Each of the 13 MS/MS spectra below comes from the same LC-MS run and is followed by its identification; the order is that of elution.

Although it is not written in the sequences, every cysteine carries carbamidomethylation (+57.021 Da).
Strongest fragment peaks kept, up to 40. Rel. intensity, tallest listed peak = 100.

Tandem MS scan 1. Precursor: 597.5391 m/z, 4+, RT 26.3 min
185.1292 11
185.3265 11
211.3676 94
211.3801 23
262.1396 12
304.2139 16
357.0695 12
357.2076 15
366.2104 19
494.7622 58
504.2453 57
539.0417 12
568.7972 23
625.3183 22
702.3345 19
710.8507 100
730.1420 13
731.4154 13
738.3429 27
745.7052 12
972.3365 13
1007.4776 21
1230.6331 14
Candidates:
1) FPYTTQTQGNNFAADQRGKDK: 90%
Modifications: none; Chemical formula: C103H155N31O35; Precursor error: -1.2 ppm; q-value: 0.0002
Annotated peaks:
185.1292 11 none
185.3265 11 none
211.3676 94 none
211.3801 23 none
262.1396 12 y2
304.2139 16 none
357.0695 12 none
357.2076 15 y6-H2O^2
366.2104 19 y6^2
494.7622 58 y9^2
504.2453 57 none
539.0417 12 none
568.7972 23 none
625.3183 22 y11^2
702.3345 19 y13-NH3^2
710.8507 100 y13^2
730.1420 13 none
731.4154 13 y6
738.3429 27 b6
745.7052 12 none
972.3365 13 none
1007.4776 21 none
1230.6331 14 none

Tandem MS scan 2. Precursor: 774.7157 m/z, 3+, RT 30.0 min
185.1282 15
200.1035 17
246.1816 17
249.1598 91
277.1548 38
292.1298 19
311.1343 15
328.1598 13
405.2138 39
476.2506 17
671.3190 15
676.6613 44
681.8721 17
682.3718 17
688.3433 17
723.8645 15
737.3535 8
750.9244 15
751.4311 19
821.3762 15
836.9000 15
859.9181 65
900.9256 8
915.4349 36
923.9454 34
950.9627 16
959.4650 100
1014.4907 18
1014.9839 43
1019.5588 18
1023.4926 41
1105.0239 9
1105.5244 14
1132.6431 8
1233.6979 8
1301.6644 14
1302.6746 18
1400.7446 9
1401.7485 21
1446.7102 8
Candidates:
1) LYQAQGNTAGSDRTQEKLDNL: 90%
Modifications: none; Chemical formula: C96H156N30O37; Precursor error: +0.2 ppm; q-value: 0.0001
Annotated peaks:
185.1282 15 none
200.1035 17 int(QA)
246.1816 17 none
249.1598 91 a2
277.1548 38 b2
292.1298 19 int(YQ)
311.1343 15 none
328.1598 13 int(QAQ)
405.2138 39 b3
476.2506 17 b4
671.3190 15 none
676.6613 44 none
681.8721 17 none
682.3718 17 none
688.3433 17 y12^2
723.8645 15 y13^2
737.3535 8 none
750.9244 15 none
751.4311 19 none
821.3762 15 none
836.9000 15 none
859.9181 65 y16^2
900.9256 8 none
915.4349 36 y17-NH3^2
923.9454 34 y17^2
950.9627 16 y18-NH3^2
959.4650 100 y18^2
1014.4907 18 y19-H2O^2
1014.9839 43 y19-NH3^2
1019.5588 18 none
1023.4926 41 y19^2
1105.0239 9 y20^2
1105.5244 14 y20^2 iso1
1132.6431 8 none
1233.6979 8 none
1301.6644 14 none
1302.6746 18 none
1400.7446 9 none
1401.7485 21 none
1446.7102 8 y13

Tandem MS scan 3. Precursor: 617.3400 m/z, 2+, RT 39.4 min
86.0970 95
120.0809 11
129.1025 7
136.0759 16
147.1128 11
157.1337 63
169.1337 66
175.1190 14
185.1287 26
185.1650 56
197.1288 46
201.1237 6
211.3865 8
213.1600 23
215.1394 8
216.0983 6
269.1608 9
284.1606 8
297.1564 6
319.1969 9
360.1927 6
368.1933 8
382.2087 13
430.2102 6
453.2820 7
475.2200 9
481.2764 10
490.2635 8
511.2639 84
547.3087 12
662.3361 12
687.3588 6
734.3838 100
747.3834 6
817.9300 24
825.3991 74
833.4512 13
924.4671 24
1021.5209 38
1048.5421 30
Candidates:
1) VLPVYDVEATK: 99%
Modifications: none; Chemical formula: C57H92N12O18; Precursor error: +0.2 ppm; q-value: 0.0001
Annotated peaks:
86.0970 95 immonium L/I
120.0809 11 none
129.1025 7 y1-H2O
136.0759 16 immonium Y
147.1128 11 y1
157.1337 63 none
169.1337 66 int(PV-CO)
175.1190 14 none
185.1287 26 none
185.1650 56 a2
197.1288 46 int(PV)
201.1237 6 none
211.3865 8 none
213.1600 23 b2
215.1394 8 none
216.0983 6 none
269.1608 9 none
284.1606 8 none
297.1564 6 none
319.1969 9 y3
360.1927 6 int(PVY)
368.1933 8 none
382.2087 13 none
430.2102 6 none
453.2820 7 none
475.2200 9 int(PVYD)
481.2764 10 none
490.2635 8 none
511.2639 84 y9^2
547.3087 12 y5
662.3361 12 y6
687.3588 6 none
734.3838 100 none
747.3834 6 none
817.9300 24 none
825.3991 74 y7
833.4512 13 none
924.4671 24 y8
1021.5209 38 y9
1048.5421 30 none

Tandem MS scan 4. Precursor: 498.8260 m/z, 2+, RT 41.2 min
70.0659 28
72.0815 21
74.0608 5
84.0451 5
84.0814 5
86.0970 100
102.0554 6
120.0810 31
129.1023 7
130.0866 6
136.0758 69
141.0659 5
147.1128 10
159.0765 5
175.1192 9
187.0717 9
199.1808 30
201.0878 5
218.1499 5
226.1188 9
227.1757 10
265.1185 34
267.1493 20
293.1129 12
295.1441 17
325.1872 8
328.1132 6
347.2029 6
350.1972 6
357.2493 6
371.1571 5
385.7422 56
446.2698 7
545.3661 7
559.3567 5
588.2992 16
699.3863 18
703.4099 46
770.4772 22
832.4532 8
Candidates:
1) ILPQVISVK: 90%
Modifications: none; Chemical formula: C47H85N11O12; Precursor error: -0.5 ppm; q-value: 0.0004
Annotated peaks:
70.0659 28 immonium P
72.0815 21 immonium V
74.0608 5 none
84.0451 5 immonium Q-NH3
84.0814 5 immonium K-NH3
86.0970 100 immonium L/I
102.0554 6 none
120.0810 31 none
129.1023 7 y1-H2O
130.0866 6 y1-NH3
136.0758 69 none
141.0659 5 none
147.1128 10 y1
159.0765 5 none
175.1192 9 none
187.0717 9 none
199.1808 30 a2
201.0878 5 none
218.1499 5 none
226.1188 9 int(PQ)
227.1757 10 b2
265.1185 34 none
267.1493 20 none
293.1129 12 none
295.1441 17 none
325.1872 8 int(PQV)
328.1132 6 none
347.2029 6 none
350.1972 6 none
357.2493 6 none
371.1571 5 none
385.7422 56 y7^2
446.2698 7 none
545.3661 7 y5
559.3567 5 none
588.2992 16 none
699.3863 18 none
703.4099 46 none
770.4772 22 y7
832.4532 8 none

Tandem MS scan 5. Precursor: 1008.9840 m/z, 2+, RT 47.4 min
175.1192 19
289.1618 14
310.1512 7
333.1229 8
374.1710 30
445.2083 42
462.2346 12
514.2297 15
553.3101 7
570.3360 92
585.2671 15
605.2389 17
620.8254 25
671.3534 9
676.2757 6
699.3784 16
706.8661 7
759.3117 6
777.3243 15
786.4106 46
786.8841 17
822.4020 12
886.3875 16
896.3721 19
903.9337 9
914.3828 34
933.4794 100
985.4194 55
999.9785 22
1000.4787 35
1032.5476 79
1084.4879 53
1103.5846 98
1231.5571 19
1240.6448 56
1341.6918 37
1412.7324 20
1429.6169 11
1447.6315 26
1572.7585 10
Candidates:
1) (pyro)-QVYACATHAVFSEPAINR: 99%
Modifications: cyclisation to pyroglutamate on the N-terminus; Chemical formula: C89H133N25O27S; Precursor error: +0.5 ppm; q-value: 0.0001
Annotated peaks:
175.1192 19 y1
289.1618 14 y2
310.1512 7 int(ATH)
333.1229 8 int(CAT)
374.1710 30 b3
445.2083 42 b4
462.2346 12 none
514.2297 15 none
553.3101 7 y5-NH3
570.3360 92 y5
585.2671 15 none
605.2389 17 b5
620.8254 25 y11^2
671.3534 9 y12^2
676.2757 6 b6
699.3784 16 y6
706.8661 7 y13^2
759.3117 6 b7-H2O
777.3243 15 b7
786.4106 46 y7
786.8841 17 y14^2
822.4020 12 y15^2
886.3875 16 a8
896.3721 19 b8-H2O
903.9337 9 y16^2
914.3828 34 b8
933.4794 100 y8
985.4194 55 b9
999.9785 22 parent-H2O^2
1000.4787 35 parent-NH3^2
1032.5476 79 y9
1084.4879 53 b10
1103.5846 98 y10
1231.5571 19 b11
1240.6448 56 y11
1341.6918 37 y12
1412.7324 20 y13
1429.6169 11 b13-H2O
1447.6315 26 b13
1572.7585 10 y14

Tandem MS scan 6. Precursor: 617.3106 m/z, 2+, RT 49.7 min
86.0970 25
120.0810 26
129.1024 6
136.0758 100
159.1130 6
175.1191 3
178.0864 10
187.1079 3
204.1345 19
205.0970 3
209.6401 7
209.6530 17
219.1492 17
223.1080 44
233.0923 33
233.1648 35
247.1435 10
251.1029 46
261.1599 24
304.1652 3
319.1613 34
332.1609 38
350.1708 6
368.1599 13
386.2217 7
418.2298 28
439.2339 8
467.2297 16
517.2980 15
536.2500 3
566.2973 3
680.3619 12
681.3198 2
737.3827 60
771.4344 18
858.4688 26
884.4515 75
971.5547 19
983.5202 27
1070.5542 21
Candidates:
1) YSVFGYVVDGK: 99%
Modifications: none; Chemical formula: C59H84N12O17; Precursor error: -0.9 ppm; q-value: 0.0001
Annotated peaks:
86.0970 25 none
120.0810 26 immonium F
129.1024 6 y1-H2O
136.0758 100 immonium Y
159.1130 6 none
175.1191 3 none
178.0864 10 none
187.1079 3 y2-NH3
204.1345 19 y2
205.0970 3 int(FG)
209.6401 7 none
209.6530 17 none
219.1492 17 int(VF-CO)
223.1080 44 a2
233.0923 33 b2-H2O
233.1648 35 none
247.1435 10 int(VF)
251.1029 46 b2
261.1599 24 none
304.1652 3 int(VFG)
319.1613 34 y3
332.1609 38 b3-H2O
350.1708 6 b3
368.1599 13 int(FGY)
386.2217 7 none
418.2298 28 y4
439.2339 8 none
467.2297 16 int(VFGY)
517.2980 15 y5
536.2500 3 b5-H2O
566.2973 3 none
680.3619 12 y6
681.3198 2 none
737.3827 60 y7
771.4344 18 none
858.4688 26 none
884.4515 75 y8
971.5547 19 none
983.5202 27 y9
1070.5542 21 y10

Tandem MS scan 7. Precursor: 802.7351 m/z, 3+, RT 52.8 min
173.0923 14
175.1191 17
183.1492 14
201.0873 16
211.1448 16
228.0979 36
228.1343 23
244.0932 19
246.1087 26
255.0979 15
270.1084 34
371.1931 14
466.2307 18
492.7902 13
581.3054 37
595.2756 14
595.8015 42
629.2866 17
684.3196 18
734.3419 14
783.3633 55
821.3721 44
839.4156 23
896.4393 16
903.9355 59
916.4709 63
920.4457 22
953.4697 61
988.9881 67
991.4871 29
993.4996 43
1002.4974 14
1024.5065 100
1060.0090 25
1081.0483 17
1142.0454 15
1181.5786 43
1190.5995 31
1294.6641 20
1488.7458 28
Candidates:
1) SSAIAAVEEAQADLELARENYR: 90%
Modifications: none; Chemical formula: C101H164N30O38; Precursor error: +0.5 ppm; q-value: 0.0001
Annotated peaks:
173.0923 14 none
175.1191 17 y1
183.1492 14 none
201.0873 16 none
211.1448 16 none
228.0979 36 b3-H2O
228.1343 23 none
244.0932 19 none
246.1087 26 b3
255.0979 15 none
270.1084 34 none
371.1931 14 int(AAVE)
466.2307 18 none
492.7902 13 none
581.3054 37 none
595.2756 14 none
595.8015 42 none
629.2866 17 none
684.3196 18 none
734.3419 14 none
783.3633 55 none
821.3721 44 none
839.4156 23 y14^2
896.4393 16 none
903.9355 59 y15^2
916.4709 63 none
920.4457 22 none
953.4697 61 y16^2
988.9881 67 y17^2
991.4871 29 none
993.4996 43 none
1002.4974 14 none
1024.5065 100 y18^2
1060.0090 25 none
1081.0483 17 y19^2
1142.0454 15 none
1181.5786 43 none
1190.5995 31 none
1294.6641 20 none
1488.7458 28 none

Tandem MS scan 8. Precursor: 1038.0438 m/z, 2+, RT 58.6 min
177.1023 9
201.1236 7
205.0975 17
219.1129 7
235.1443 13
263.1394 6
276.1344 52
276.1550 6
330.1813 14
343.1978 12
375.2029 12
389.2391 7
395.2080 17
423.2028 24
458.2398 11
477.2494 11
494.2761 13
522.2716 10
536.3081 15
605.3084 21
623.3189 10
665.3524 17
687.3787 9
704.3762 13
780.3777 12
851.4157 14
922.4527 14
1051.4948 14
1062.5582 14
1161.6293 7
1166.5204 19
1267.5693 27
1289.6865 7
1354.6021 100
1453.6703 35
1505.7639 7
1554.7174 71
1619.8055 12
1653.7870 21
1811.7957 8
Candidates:
1) ISAAINSEQVFDIAAQEIR: 90%
Modifications: none; Chemical formula: C90H147N25O31; Precursor error: +1.7 ppm; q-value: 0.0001
Annotated peaks:
177.1023 9 none
201.1236 7 b2
205.0975 17 none
219.1129 7 none
235.1443 13 none
263.1394 6 none
276.1344 52 none
276.1550 6 none
330.1813 14 none
343.1978 12 b4
375.2029 12 none
389.2391 7 none
395.2080 17 none
423.2028 24 none
458.2398 11 none
477.2494 11 none
494.2761 13 none
522.2716 10 none
536.3081 15 none
605.3084 21 none
623.3189 10 none
665.3524 17 none
687.3787 9 y6
704.3762 13 none
780.3777 12 none
851.4157 14 none
922.4527 14 none
1051.4948 14 none
1062.5582 14 y9
1161.6293 7 y10
1166.5204 19 none
1267.5693 27 none
1289.6865 7 y11
1354.6021 100 none
1453.6703 35 none
1505.7639 7 y13
1554.7174 71 none
1619.8055 12 y14
1653.7870 21 none
1811.7957 8 none
Likely also present: GFAFVTVSTDEAADEFIEK [z=2] - b2 205.0975, b3 276.1344, y2 276.1550, y3 389.2391, b4 423.2028, b5 522.2716, y4 536.3081, b6 623.3189, y5 665.3524, y6 780.3777, y7 851.4157, y8 922.4527, y9 1051.4948, y10 1166.5204, y11 1267.5693, y12 1354.6021, y13 1453.6703, y14 1554.7174, y15 1653.7870

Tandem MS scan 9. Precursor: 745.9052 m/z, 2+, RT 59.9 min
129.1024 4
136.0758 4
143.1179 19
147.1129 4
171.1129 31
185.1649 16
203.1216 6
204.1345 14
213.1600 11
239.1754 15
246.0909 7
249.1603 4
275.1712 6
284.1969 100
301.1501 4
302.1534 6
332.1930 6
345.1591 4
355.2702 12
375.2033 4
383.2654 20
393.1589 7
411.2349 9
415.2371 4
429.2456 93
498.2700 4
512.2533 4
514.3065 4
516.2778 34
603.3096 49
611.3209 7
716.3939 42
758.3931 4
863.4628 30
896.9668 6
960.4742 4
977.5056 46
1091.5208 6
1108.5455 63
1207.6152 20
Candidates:
1) GLLVMNFLSSPGAGK: 99%
Modifications: none; Chemical formula: C67H111N17O19S; Precursor error: -0.3 ppm; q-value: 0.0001
Annotated peaks:
129.1024 4 y1-H2O
136.0758 4 none
143.1179 19 a2
147.1129 4 y1
171.1129 31 b2
185.1649 16 int(LV-CO)
203.1216 6 none
204.1345 14 y2
213.1600 11 int(LV)
239.1754 15 none
246.0909 7 int(MN)
249.1603 4 none
275.1712 6 y3
284.1969 100 b3
301.1501 4 none
302.1534 6 none
332.1930 6 y4
345.1591 4 int(VMN)
355.2702 12 a4
375.2033 4 int(NFL)
383.2654 20 b4
393.1589 7 int(MNF)
411.2349 9 none
415.2371 4 none
429.2456 93 y5
498.2700 4 y6-H2O
512.2533 4 none
514.3065 4 b5
516.2778 34 y6
603.3096 49 y7
611.3209 7 b6-NH3
716.3939 42 y8
758.3931 4 b7-NH3
863.4628 30 y9
896.9668 6 none
960.4742 4 y10-NH3
977.5056 46 y10
1091.5208 6 y11-NH3
1108.5455 63 y11
1207.6152 20 y12

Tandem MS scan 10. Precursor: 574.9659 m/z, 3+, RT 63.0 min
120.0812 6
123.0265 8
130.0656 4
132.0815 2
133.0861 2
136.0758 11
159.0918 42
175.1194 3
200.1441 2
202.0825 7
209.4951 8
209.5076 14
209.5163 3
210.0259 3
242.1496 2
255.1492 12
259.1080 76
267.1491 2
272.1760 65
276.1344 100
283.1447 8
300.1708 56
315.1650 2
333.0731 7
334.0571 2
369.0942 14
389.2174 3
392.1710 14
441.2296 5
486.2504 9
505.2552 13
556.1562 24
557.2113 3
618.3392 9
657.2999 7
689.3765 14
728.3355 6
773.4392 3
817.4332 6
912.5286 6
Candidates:
1) SNLEVSYLQAILGCR: 90%
Modifications: only the fixed ones; Chemical formula: C74H123N21O24S; Precursor error: -0.7 ppm; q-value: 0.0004
Annotated peaks:
120.0812 6 none
123.0265 8 none
130.0656 4 none
132.0815 2 none
133.0861 2 none
136.0758 11 immonium Y
159.0918 42 none
175.1194 3 y1
200.1441 2 none
202.0825 7 b2
209.4951 8 none
209.5076 14 none
209.5163 3 none
210.0259 3 none
242.1496 2 none
255.1492 12 none
259.1080 76 none
267.1491 2 none
272.1760 65 none
276.1344 100 none
283.1447 8 none
300.1708 56 none
315.1650 2 b3
333.0731 7 none
334.0571 2 none
369.0942 14 none
389.2174 3 none
392.1710 14 y3
441.2296 5 none
486.2504 9 none
505.2552 13 y4
556.1562 24 none
557.2113 3 none
618.3392 9 y5
657.2999 7 none
689.3765 14 y6
728.3355 6 none
773.4392 3 none
817.4332 6 y7
912.5286 6 none

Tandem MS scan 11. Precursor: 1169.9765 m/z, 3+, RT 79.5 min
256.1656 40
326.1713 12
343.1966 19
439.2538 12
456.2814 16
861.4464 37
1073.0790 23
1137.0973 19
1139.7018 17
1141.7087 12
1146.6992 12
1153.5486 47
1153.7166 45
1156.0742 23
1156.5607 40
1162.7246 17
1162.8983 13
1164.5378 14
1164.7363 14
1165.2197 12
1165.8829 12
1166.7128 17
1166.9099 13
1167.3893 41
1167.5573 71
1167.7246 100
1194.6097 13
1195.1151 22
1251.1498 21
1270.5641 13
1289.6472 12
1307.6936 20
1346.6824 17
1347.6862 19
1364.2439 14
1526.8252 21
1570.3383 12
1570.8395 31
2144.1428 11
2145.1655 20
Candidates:
1) ALAISPEVLILDEPFGALDAITKEELQEELLK: 90%
Modifications: none; Chemical formula: C160H263N35O52; Precursor error: +1.9 ppm; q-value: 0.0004
Annotated peaks:
256.1656 40 b3
326.1713 12 none
343.1966 19 none
439.2538 12 none
456.2814 16 b5
861.4464 37 none
1073.0790 23 none
1137.0973 19 y20^2
1139.7018 17 none
1141.7087 12 none
1146.6992 12 none
1153.5486 47 none
1153.7166 45 none
1156.0742 23 none
1156.5607 40 none
1162.7246 17 none
1162.8983 13 none
1164.5378 14 none
1164.7363 14 none
1165.2197 12 none
1165.8829 12 none
1166.7128 17 none
1166.9099 13 none
1167.3893 41 none
1167.5573 71 none
1167.7246 100 none
1194.6097 13 y21^2
1195.1151 22 y21^2 iso1
1251.1498 21 y22^2
1270.5641 13 none
1289.6472 12 none
1307.6936 20 y23^2
1346.6824 17 none
1347.6862 19 none
1364.2439 14 y24^2
1526.8252 21 y27^2
1570.3383 12 y28^2
1570.8395 31 y28^2 iso1
2144.1428 11 y19
2145.1655 20 none

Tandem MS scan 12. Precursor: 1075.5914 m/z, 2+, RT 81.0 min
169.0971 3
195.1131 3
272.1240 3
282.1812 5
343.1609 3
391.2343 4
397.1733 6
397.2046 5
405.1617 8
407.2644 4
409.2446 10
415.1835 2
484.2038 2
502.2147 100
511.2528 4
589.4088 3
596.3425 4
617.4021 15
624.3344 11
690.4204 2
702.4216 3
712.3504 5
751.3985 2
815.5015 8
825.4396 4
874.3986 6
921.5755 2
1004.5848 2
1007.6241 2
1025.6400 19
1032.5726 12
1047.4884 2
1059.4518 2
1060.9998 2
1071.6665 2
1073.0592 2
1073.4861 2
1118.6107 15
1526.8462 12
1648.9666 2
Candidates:
1) DVGAPALPPLTPPVLPIPPSDS: 90%
Modifications: none; Chemical formula: C100H160N22O30; Precursor error: +0.5 ppm; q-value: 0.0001
Annotated peaks:
169.0971 3 int(AP)
195.1131 3 int(PP)
272.1240 3 b3
282.1812 5 int(PAL)
343.1609 3 b4
391.2343 4 none
397.1733 6 int(PPSD)
397.2046 5 none
405.1617 8 y4
407.2644 4 int(PPVL)
409.2446 10 int(PPLT)
415.1835 2 none
484.2038 2 y5-H2O
502.2147 100 y5
511.2528 4 b6
589.4088 3 none
596.3425 4 a7
617.4021 15 int(PPVLPI)
624.3344 11 b7
690.4204 2 none
702.4216 3 none
712.3504 5 y7
751.3985 2 none
815.5015 8 none
825.4396 4 y8
874.3986 6 none
921.5755 2 none
1004.5848 2 none
1007.6241 2 none
1025.6400 19 none
1032.5726 12 b11
1047.4884 2 none
1059.4518 2 none
1060.9998 2 none
1071.6665 2 none
1073.0592 2 none
1073.4861 2 none
1118.6107 15 y11
1526.8462 12 y15
1648.9666 2 b17

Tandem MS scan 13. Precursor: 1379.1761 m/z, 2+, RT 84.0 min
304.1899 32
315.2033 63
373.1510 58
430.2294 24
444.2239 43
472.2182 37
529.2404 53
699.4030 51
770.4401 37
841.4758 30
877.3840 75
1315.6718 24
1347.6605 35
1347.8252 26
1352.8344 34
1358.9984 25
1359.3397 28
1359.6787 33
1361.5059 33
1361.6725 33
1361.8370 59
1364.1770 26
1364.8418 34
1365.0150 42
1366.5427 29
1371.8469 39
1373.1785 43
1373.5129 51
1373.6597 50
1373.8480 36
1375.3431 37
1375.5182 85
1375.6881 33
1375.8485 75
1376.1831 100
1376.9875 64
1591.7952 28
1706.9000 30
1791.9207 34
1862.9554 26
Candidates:
1) EFNVGYNAASLEYVDMLAAGIVDPAK: 90%
Modifications: none; Chemical formula: C124H189N29O40S; Precursor error: +0.3 ppm; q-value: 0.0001
Annotated peaks:
304.1899 32 none
315.2033 63 y3
373.1510 58 b3-H2O
430.2294 24 y4
444.2239 43 none
472.2182 37 b4-H2O
529.2404 53 b5-H2O
699.4030 51 y7
770.4401 37 y8
841.4758 30 y9
877.3840 75 b8-H2O
1315.6718 24 none
1347.6605 35 none
1347.8252 26 none
1352.8344 34 none
1358.9984 25 none
1359.3397 28 none
1359.6787 33 none
1361.5059 33 none
1361.6725 33 none
1361.8370 59 none
1364.1770 26 none
1364.8418 34 none
1365.0150 42 none
1366.5427 29 none
1371.8469 39 none
1373.1785 43 none
1373.5129 51 none
1373.6597 50 none
1373.8480 36 none
1375.3431 37 none
1375.5182 85 none
1375.6881 33 none
1375.8485 75 none
1376.1831 100 none
1376.9875 64 none
1591.7952 28 y15
1706.9000 30 none
1791.9207 34 y17
1862.9554 26 y18

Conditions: The sample material stems from Synechocystis sp. PCC 6803 substr. GT-I. Recorded for this sample: strain: PCC 6803 substrain GT-I; material: cells; medium: BG-11; setting: turbidostat photobioreactor, artificial day-night light regime, 7% CO2. Proteins were cut into peptides with trypsin. Acquired on Q Exactive HF with HCD.